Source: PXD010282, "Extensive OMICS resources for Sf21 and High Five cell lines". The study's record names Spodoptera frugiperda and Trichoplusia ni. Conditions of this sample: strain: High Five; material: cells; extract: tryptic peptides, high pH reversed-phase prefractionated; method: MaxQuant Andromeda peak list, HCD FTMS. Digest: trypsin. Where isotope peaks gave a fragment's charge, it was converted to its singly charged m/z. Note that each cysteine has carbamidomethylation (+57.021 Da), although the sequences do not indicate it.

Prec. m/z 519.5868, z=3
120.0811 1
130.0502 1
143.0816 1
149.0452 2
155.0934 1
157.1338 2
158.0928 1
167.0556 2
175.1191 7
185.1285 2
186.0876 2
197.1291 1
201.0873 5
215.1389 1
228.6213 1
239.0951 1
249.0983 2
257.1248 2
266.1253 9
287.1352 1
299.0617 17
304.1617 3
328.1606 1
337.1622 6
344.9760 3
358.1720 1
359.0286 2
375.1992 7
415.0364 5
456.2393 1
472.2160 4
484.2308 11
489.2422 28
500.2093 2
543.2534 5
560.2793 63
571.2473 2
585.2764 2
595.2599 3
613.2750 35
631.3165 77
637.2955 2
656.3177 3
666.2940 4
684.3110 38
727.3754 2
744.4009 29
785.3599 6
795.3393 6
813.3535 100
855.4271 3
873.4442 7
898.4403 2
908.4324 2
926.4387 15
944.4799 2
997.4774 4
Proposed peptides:
1. HQAFEAELAANAER | 99%
Elemental formula: C66H101N21O23
Calculated mass: 1555.7379 Da
Precursor error: +0.4 ppm
Share of listed intensity explained: 92%
Bond coverage: 12 of 13
Precursor neutral mass: 1555.739 Da
Order taken from the database: H1-Q2
Peaks accounted for: 120.0811 -> immonium F, 143.0816 -> int(AA), 157.1338 -> int(LA-CO), 158.0928 -> y_1-NH3, 175.1191 -> y_1, 185.1285 -> int(LA), 186.0876 -> int(AN), 201.0873 -> int(EA), 249.0983 -> b_2-NH3, 257.1248 -> int(AAN), 266.1253 -> b_2, 287.1352 -> y_2-NH3, 304.1617 -> y_2, 328.1606 -> int(AANA), 337.1622 -> b_3, 358.1720 -> y_3-NH3, 375.1992 -> y_3, 456.2393 -> a_4, 472.2160 -> y_4-NH3, 484.2308 -> b_4, 489.2422 -> y_4, 543.2534 -> y_5-NH3, 560.2793 -> y_5, 585.2764 -> a_5, 595.2599 -> b_5-H2O, 613.2750 -> b_5, 631.3165 -> y_6, 656.3177 -> a_6, 666.2940 -> b_6-H2O, 684.3110 -> b_6, 727.3754 -> y_7-NH3, 744.4009 -> y_7, 785.3599 -> a_7, 795.3393 -> b_7-H2O, 813.3535 -> b_7, 855.4271 -> y_8-H2O, 873.4442 -> y_8, 898.4403 -> a_8, 908.4324 -> b_8-H2O, 926.4387 -> b_8, 944.4799 -> y_9, 997.4774 -> b_9